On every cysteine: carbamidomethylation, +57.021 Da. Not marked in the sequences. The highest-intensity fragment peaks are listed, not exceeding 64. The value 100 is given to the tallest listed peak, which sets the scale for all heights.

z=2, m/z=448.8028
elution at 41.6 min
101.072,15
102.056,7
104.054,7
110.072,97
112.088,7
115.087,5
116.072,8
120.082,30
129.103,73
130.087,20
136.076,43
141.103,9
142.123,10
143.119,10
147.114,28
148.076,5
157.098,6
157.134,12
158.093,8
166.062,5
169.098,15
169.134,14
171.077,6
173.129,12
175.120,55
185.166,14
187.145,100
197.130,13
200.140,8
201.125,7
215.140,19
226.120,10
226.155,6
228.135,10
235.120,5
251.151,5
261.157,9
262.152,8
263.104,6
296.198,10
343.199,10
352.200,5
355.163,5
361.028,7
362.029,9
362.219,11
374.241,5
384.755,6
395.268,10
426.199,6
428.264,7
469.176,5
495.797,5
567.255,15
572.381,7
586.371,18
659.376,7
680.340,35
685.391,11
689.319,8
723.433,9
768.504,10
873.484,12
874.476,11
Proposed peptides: {"KPVVVINK": "probable"}
PTMs: none | Formula: C42H77N11O10 | Monoisotopic mass: 895.5855 Da | Explained intensity: 17% | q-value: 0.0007 | Protein's organism: Candida albicans | Observed mass: 895.591 Da | Order not fixed by the main ion series: none
Fragment assignments:
| m/z | ion |
|---|---|
| 129.10 | y1-H2O |
| 130.09 | y1-NH3 |
| 147.11 | y1 |
| 226.16 | b2 |
| 261.16 | y2 |
| 374.24 | y3 |
| 384.76 | y7 2+ |
| 572.38 | y5 |
| 768.50 | y7 |

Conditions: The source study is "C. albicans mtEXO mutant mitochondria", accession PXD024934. Sampled organism(s): Candida albicans. Conditions of this sample: material: isolated mitochondria; extract: FASP trypsin digest. Enzyme used for proteolysis: trypsin. Fragment spectra were generated by HCD and measured on LTQ Orbitrap Elite.